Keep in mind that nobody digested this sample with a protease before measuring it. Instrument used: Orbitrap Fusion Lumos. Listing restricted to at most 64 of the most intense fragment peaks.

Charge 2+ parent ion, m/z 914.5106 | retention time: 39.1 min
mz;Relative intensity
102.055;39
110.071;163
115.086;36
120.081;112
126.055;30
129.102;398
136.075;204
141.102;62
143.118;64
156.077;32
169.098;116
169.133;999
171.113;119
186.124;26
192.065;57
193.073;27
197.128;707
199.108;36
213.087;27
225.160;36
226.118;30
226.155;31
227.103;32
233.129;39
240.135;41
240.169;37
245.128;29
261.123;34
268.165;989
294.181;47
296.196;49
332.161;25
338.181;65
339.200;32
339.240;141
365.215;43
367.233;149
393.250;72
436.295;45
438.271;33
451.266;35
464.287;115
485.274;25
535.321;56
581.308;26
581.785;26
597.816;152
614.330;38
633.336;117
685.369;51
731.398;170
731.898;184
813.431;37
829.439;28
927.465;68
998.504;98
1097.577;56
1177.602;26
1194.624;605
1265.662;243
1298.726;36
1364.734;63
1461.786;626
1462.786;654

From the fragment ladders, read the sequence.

Neutral precursor mass: 1827.007 Da, from m/z 914.5106 at charge 2+.

y series, reading in from the C-terminus, initial value water plus a proton (19.018):
y2 338.181: +319.163 = tentatively R + Y, order unknown
y3 451.266: +113.085 = L/I
y4 614.330: +163.064 = Y
y5 685.369: +71.039 = A
y6 813.431: +128.062 = Q
y7 927.465: +114.034 = N
y8 998.504: +71.039 = A
y9 1097.577: +99.073 = V
y10 1194.624: +97.047 = P
y11 1265.662: +71.038 = A
y12 1364.734: +99.072 = V
y13 1461.786: +97.052 = P
Difference between MH+ and the last y ion: 366.23 = a gap of unknown composition

Reading from the N-terminal end, the b series starts at a proton (1.007):
b2 171.113: +170.106 = tentatively A + V, or G + L/I, order unknown
b3 268.165: +97.052 = P
b4 367.233: +99.068 = V
b5 464.287: +97.054 = P

The steps fix <170.106>PVPVAPVANQAYL<319.163>, where a mass stands for residues that they leave open. L is written for L/I.

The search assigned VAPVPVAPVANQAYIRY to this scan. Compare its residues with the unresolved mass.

170.106 Da is VA, whose residues add up to 170.106.
319.163 Da is RY, whose residues add up to 319.164.
Calculated mass 1827.004 Da; observed 1827.007 Da.

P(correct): 99%
Peaks accounted for: 136.075 is imm(Y), 141.102 is AP-CO internal, 143.118 is a2, 169.098 is AP internal, 169.133 is PV-CO internal, 171.113 is b2, 197.128 is PV internal, 240.169 is a3, 268.165 is b3, 294.181 is PVP internal, 296.196 is VPV internal, 338.181 is y2, 339.200 is APVA internal, 339.240 is a4, 367.233 is b4, 393.250 is PVPV internal, 436.295 is a5, 451.266 is y3, 464.287 is b5, 535.321 is PVAPVA internal, 581.308 is PVANQA internal, 597.816 is y10^2, 614.330 is y4, 633.336 is y11^2, 685.369 is y5, 731.398 is y13^2, 731.898 is y13^2+i, 813.431 is y6, 927.465 is y7, 998.504 is y8, 1097.577 is y9, 1177.602 is y10-NH3, 1194.624 is y10, 1265.662 is y11, 1364.734 is y12, 1461.786 is y13, 1462.786 is y13+i